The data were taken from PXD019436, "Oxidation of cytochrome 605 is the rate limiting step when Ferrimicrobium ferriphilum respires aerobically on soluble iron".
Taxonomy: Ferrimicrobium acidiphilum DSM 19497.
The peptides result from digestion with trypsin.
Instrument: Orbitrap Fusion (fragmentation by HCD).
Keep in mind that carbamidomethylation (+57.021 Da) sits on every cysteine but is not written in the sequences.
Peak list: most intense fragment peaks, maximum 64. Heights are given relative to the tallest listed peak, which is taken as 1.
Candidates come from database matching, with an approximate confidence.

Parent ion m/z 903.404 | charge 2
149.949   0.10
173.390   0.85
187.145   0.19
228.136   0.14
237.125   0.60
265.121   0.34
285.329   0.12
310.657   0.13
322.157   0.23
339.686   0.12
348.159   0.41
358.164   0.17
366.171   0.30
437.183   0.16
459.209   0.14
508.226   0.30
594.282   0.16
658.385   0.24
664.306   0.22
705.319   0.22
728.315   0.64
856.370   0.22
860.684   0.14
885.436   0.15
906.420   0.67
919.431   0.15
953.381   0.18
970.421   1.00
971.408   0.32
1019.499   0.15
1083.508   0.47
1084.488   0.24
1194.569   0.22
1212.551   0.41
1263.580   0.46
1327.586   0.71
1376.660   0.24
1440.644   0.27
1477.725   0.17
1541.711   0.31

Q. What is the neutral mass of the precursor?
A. Taking the proton mass 1.00728 off the m/z and then multiplying by 2 gives 1804.793 Da.

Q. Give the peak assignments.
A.
| m/z | ion |
|---|---|
| 322.157 | y_2 +M[+15.9949]R |
| 437.183 | y_3 +D |
| 508.226 | y_4 +A |
| 728.315 | y_6 +GY |
| 856.370 | y_7 +Q |
| 970.421 | y_8 +N |
| 1083.508 | y_9 +I |
| 1212.551 | y_10 +E |
| 1327.586 | y_11 +D |
| 1440.644 | y_12 +L |
| 1541.711 | y_13 +T |
| 265.121 | b_2 +TY |
| 366.171 | b_3 +T |
| 594.282 | b_5 +LD |
| 906.420 | y_8-CH4SO |
| 953.381 | y_8-NH3 |
| 1019.499 | y_9-CH4SO |
| 1263.580 | y_11-CH4SO |
| 1376.660 | y_12-CH4SO |
| 348.159 | b_3-H2O |
| 705.319 | b_6-H2O |
| 237.125 | a_2 |
| 228.136 | internal-IN |
| 358.164 | internal-LDE |

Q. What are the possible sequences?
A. TYTLDEINQGYADM[+15.9949]R
Est. probability: 99%

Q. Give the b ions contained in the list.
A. b2, b3 and b5.

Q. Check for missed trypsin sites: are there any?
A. There are none.